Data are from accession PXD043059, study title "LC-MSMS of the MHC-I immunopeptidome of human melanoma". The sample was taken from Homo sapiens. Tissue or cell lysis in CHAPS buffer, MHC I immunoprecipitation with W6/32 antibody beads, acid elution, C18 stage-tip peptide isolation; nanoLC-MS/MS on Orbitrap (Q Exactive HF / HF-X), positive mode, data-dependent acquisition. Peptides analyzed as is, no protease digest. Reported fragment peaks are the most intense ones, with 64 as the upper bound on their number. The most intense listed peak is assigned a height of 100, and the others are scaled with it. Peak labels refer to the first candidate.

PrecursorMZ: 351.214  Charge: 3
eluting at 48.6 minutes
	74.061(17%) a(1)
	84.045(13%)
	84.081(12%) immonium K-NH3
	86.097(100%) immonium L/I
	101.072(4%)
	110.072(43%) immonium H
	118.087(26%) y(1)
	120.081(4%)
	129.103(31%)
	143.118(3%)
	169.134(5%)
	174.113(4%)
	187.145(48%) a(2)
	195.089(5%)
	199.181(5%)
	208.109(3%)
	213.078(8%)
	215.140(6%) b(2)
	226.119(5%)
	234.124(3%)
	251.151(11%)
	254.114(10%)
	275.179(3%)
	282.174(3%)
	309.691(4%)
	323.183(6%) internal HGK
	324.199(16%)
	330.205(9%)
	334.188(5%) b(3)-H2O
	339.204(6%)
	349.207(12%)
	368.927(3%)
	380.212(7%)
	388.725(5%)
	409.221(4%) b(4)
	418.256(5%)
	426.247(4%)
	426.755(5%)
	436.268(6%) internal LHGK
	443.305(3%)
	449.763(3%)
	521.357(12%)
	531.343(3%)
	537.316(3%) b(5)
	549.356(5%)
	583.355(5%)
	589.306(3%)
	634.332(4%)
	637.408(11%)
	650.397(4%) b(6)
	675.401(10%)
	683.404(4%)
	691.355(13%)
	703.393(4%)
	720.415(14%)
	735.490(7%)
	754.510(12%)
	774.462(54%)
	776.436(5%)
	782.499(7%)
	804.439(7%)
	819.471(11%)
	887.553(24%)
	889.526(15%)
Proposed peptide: TLHGKILNGV
Match probability: 0.95
Competing matches: none close
PTMs: none
Formula: C47H82N14O13
Share of listed intensity explained: 39%
Source protein: RNA-binding protein 45 (RBM45, Q8IUH3)
Protein's organism: Homo sapiens
Observed mass: 1050.620 Da
Residues whose order the peaks leave open: T1-L2, H3-G4, L7-G9